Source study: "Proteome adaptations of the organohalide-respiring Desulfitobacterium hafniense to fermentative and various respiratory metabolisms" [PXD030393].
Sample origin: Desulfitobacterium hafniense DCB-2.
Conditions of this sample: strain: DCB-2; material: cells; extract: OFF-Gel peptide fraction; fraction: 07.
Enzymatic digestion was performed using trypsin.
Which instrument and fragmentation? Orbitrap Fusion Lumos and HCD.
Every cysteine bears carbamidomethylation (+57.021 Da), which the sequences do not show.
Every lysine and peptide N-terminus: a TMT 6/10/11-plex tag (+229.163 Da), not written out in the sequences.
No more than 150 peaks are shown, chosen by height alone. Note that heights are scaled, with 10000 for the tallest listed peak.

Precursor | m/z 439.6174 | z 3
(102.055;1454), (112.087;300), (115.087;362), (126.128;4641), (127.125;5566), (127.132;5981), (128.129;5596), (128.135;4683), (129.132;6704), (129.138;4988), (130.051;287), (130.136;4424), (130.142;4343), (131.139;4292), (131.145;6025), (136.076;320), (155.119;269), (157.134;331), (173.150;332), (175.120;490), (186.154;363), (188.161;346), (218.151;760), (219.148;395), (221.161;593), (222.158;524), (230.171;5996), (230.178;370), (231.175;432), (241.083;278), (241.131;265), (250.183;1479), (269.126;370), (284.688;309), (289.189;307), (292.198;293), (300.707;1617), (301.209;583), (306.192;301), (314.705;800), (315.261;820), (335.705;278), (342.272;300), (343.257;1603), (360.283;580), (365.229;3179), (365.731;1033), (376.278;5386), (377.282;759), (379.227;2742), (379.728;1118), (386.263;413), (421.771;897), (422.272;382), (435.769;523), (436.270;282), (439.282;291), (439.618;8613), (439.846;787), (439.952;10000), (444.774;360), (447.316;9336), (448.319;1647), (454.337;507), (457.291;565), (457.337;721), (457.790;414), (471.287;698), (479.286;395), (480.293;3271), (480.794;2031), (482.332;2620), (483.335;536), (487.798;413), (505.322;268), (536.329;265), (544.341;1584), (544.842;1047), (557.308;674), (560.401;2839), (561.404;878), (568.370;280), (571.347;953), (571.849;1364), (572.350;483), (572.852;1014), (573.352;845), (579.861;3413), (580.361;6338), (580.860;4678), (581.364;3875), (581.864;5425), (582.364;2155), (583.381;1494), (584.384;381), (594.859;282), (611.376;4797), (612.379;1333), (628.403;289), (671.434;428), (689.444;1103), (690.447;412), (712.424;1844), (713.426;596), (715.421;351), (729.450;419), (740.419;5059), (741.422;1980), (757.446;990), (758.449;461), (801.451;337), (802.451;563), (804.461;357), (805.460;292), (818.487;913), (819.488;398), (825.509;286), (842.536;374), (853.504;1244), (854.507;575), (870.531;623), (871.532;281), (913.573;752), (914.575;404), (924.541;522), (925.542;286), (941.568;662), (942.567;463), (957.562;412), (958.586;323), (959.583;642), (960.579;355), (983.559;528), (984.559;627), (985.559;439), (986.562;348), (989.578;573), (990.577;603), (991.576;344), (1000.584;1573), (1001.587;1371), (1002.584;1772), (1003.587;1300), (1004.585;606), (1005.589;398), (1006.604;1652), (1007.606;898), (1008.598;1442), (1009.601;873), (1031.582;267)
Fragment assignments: 376.278 -> y1 +K; 447.316 -> y2 +A; 560.401 -> y3 +L; 689.444 -> y4 +E; 818.487 -> y5 +E; 487.798 -> y6++ +R; 343.257 -> b1 +L; 250.183 -> b2++ +R; 628.403 -> b3 +E; 314.705 -> b3++; 757.446 -> b4 +E; 379.227 -> b4++; 870.531 -> b5 +L; 435.769 -> b5++; 941.568 -> b6 +A; 471.287 -> b6++; 671.434 -> y4-H2O; 957.562 -> y6-NH3; 479.286 -> y6-NH3++; 482.332 -> b2-NH3; 611.376 -> b3-NH3; 306.192 -> b3-NH3++; 740.419 -> b4-NH3; 853.504 -> b5-NH3; 924.541 -> b6-NH3; 315.261 -> a1; 729.450 -> a4; 842.536 -> a5; 913.573 -> a6; 439.618 -> precursor+++; 102.055 -> Imm-E; 112.087 -> Imm-R-NH3; 230.171 -> whole tag; 126.128 -> reporter ion; 127.125 -> reporter ion; 127.132 -> reporter ion; 128.129 -> reporter ion; 128.135 -> reporter ion; 129.132 -> reporter ion; 129.138 -> reporter ion; 130.136 -> reporter ion; 130.142 -> reporter ion; 131.139 -> reporter ion; 131.145 -> reporter ion; 231.175 -> whole tag isotope; 377.282 -> y1 isotope; 379.728 -> b4++ isotope; 436.270 -> b5++ isotope; 439.952 -> precursor+++ isotope; 448.319 -> y2 isotope; 483.335 -> b2-NH3 isotope; 561.404 -> y3 isotope; 612.379 -> b3-NH3 isotope; 690.447 -> y4 isotope; 741.422 -> b4-NH3 isotope; 758.449 -> b4 isotope; 819.488 -> y5 isotope; 854.507 -> b5-NH3 isotope; 871.532 -> b5 isotope; 914.575 -> a6 isotope; 925.542 -> b6-NH3 isotope; 942.567 -> b6 isotope
Interpretation: LREELAK, probability 55% / IREELAK, probability 40%
Neutral mass: 1315.830 Da